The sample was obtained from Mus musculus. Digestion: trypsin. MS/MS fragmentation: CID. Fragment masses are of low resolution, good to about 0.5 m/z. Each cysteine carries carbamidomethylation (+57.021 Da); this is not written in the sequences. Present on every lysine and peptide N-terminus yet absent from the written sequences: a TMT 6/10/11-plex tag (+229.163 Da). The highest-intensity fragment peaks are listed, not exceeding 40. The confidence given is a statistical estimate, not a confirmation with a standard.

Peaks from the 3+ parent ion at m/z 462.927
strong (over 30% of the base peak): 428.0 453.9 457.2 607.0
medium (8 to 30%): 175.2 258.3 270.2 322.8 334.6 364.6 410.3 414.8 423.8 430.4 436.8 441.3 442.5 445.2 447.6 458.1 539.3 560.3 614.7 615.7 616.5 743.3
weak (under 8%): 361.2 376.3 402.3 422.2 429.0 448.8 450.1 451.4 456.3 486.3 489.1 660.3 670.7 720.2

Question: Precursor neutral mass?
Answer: With 1.00728 as the proton mass, (m/z − 1.00728) × 3 = 1385.759 Da.

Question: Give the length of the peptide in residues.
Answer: Length: 9 residues.

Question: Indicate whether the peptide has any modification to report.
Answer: None.

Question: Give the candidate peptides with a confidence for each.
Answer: QQQEEALRR [confident, 98%]

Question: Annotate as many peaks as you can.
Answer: y1 at 175.2, y4^2 at 258.3, y5^2 at 322.8, y7^2 at 451.4, b2 at 486.3, b4 at 743.3, b5^2 at 436.8, b8^2 at 607.0, b5-H2O^2 at 428.0, precursor-H2O^3 at 457.2

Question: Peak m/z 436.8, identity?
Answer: m/z 436.8 is due to b5^2, that is, the first 5 residues (QQQEE), charge 2+.

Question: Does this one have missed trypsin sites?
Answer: 1 (after R8).